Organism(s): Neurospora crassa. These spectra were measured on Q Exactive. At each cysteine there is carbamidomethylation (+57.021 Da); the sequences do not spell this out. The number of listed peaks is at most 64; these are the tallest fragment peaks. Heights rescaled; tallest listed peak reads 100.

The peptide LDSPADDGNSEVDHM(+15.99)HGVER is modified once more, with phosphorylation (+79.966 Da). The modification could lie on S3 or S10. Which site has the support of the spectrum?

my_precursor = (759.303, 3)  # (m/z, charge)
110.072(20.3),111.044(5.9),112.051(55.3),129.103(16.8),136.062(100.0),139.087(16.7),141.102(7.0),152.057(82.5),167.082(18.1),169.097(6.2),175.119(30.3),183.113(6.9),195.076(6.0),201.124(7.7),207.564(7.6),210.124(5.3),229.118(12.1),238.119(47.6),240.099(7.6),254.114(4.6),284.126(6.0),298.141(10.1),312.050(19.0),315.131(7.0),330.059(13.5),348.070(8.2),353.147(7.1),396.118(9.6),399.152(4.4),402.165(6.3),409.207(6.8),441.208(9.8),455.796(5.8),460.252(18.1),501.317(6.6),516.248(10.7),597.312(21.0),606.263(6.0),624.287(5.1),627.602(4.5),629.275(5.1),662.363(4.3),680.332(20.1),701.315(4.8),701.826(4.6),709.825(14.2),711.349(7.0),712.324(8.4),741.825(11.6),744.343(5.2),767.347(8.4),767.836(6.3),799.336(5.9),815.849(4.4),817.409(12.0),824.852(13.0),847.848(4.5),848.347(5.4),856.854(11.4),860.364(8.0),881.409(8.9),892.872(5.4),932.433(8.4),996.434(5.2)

The position is S3, as in LDS(+79.97)PADDGNSEVDHM(+15.99)HGVER. When tested against b3 at 396.118, y13++ at 741.825 and y15++ at 856.854, the placement at S3 holds and the placement at S10 does not.

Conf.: near certain
What each peak is:
m/z 175.119: y1
m/z 460.252: y4
m/z 597.312: y5
m/z 744.343: y6
m/z 881.409: y7
m/z 441.208: y7++
m/z 996.434: y8
m/z 741.825: y13++
m/z 799.336: y14++
m/z 856.854: y15++
m/z 627.602: y17+++
m/z 229.118: b2
m/z 396.118: b3
m/z 817.409: y7-CH4SO
m/z 409.207: y7-CH4SO++
m/z 932.433: y8-CH4SO
m/z 709.825: y13-CH4SO++
m/z 767.347: y14-CH4SO++
m/z 824.852: y15-CH4SO++
m/z 847.848: y15-H2O++
m/z 848.347: y15-NH3++
m/z 298.141: b3-H3PO4
m/z 201.124: a2
m/z 284.126: internal PAD
m/z 399.152: internal PADD
m/z 110.072: imm(H)
m/z 767.836: y14-CH4SO++ isotope